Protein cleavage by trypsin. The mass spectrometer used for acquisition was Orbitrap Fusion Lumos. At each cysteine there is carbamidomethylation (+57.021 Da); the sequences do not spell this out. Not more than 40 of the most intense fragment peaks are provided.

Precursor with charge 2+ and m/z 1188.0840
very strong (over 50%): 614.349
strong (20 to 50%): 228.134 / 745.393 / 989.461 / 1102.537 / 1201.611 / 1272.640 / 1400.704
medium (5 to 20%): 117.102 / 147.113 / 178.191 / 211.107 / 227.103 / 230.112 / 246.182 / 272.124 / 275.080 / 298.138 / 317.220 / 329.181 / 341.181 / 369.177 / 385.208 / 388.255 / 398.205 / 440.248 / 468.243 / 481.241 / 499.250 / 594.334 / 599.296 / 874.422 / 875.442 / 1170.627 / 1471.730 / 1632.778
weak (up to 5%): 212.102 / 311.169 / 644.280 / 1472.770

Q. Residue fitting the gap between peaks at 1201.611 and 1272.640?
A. Spacing 71.029 -> alanine (A), residue mass 71.037.

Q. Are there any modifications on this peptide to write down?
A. None to report.

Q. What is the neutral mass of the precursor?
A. Neutral mass = 2 × (m/z − 1.00728) = 2374.153 Da.

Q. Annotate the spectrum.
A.
147.113 → y1
246.182 → y2
317.220 → y3
388.255 → y4
614.349 → y6
745.393 → y7
874.422 → y8
989.461 → y9
1102.537 → y10
1201.611 → y11
1272.640 → y12
1400.704 → y14
1471.730 → y15
228.134 → b2
329.181 → b3
211.107 → b2-NH3
311.169 → b3-H2O
398.205 → b4-H2O
499.250 → b5-H2O
212.102 → internal-QT-H2O
227.103 → internal-PE
230.112 → internal-QT
272.124 → internal-EAA
275.080 → internal-NC
298.138 → internal-PEA
369.177 → internal-PEAA
468.243 → internal-PEAAV

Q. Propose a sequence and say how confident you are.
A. VQTSTLNCAGAAVIDEMPEAAVK (prob. 0.99)